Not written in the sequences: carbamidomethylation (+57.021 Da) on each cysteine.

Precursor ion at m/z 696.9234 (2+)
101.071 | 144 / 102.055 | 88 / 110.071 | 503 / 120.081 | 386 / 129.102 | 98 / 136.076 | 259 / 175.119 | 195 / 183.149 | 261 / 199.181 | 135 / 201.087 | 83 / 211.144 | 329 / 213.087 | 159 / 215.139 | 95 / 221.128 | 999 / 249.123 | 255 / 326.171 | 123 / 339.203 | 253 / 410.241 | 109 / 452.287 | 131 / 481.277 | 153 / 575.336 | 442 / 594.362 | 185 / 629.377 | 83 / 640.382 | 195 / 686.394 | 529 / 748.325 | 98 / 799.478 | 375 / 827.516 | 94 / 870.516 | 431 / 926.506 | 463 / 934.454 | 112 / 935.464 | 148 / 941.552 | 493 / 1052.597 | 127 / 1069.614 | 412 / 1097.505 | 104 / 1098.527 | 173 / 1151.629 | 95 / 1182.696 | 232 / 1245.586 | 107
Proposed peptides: {"IPIQAAIGGNVIAR": "very strong, 99%"}
Chemical formula: C62H109N19O17 | Intensity explained: 47% | Backbone bonds with an ion: 9 of 13 | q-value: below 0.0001 | Order taken from the database: G9-A13
Peak annotations:
101.071 | 144 imm. Q / 102.055 | 88 none / 110.071 | 503 none / 120.081 | 386 none / 129.102 | 98 none / 136.076 | 259 none / 175.119 | 195 y(1) / 183.149 | 261 a(2) / 199.181 | 135 none / 201.087 | 83 none / 211.144 | 329 b(2) / 213.087 | 159 none / 215.139 | 95 none / 221.128 | 999 none / 249.123 | 255 none / 326.171 | 123 none / 339.203 | 253 PIQ internal / 410.241 | 109 PIQA internal / 452.287 | 131 b(4) / 481.277 | 153 PIQAA internal / 575.336 | 442 none / 594.362 | 185 b(6) / 629.377 | 83 y(6) / 640.382 | 195 y(13)^2 / 686.394 | 529 y(7) / 748.325 | 98 none / 799.478 | 375 y(8) / 827.516 | 94 none / 870.516 | 431 y(9) / 926.506 | 463 none / 934.454 | 112 none / 935.464 | 148 none / 941.552 | 493 y(10) / 1052.597 | 127 none / 1069.614 | 412 y(11) / 1097.505 | 104 none / 1098.527 | 173 none / 1151.629 | 95 none / 1182.696 | 232 y(12) / 1245.586 | 107 none

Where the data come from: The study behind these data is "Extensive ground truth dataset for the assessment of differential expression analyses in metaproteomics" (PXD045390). The protease here was trypsin. Recorded with HCD fragmentation (instrument: Orbitrap Exploris 480).